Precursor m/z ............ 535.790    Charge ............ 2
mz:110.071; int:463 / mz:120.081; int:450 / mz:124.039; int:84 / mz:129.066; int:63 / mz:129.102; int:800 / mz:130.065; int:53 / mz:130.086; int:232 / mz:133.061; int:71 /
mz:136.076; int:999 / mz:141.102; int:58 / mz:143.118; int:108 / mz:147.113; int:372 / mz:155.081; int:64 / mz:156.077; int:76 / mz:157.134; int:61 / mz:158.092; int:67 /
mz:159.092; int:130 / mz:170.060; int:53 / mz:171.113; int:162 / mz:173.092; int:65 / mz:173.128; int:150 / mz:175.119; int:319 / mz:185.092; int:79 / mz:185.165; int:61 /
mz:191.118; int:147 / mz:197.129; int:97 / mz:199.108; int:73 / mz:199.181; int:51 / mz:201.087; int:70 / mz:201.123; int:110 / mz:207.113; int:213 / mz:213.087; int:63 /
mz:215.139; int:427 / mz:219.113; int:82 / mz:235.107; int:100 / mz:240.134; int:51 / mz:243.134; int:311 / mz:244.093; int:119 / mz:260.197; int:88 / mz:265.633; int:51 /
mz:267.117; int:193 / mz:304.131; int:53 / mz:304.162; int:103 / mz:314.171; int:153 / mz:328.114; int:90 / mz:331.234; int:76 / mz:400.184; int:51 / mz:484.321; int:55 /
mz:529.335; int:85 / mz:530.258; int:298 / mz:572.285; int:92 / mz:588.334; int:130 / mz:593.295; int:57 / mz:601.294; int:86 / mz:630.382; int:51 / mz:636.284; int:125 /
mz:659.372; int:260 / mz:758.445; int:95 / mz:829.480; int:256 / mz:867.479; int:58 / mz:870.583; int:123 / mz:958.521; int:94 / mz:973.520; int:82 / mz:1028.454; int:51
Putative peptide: PDDLTPTAIK - high
Molecular formula: C47H79N11O17 | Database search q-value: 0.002 | Precursor neutral mass: 1069.565 Da | Order taken from the database: P6-T7
Explained peaks: {"y1-18": 129.10, "y1-17": 130.09, "y1": 147.11, "a2": 185.09, "b2": 213.09, "y2": 260.20, "b3": 328.11, "y3": 331.23, "y5": 529.34, "y6": 630.38, "y9": 973.52}

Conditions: Proteins were cut into peptides with trypsin. The mass spectrometer used was Orbitrap Exploris 480, with HCD as the fragmentation method.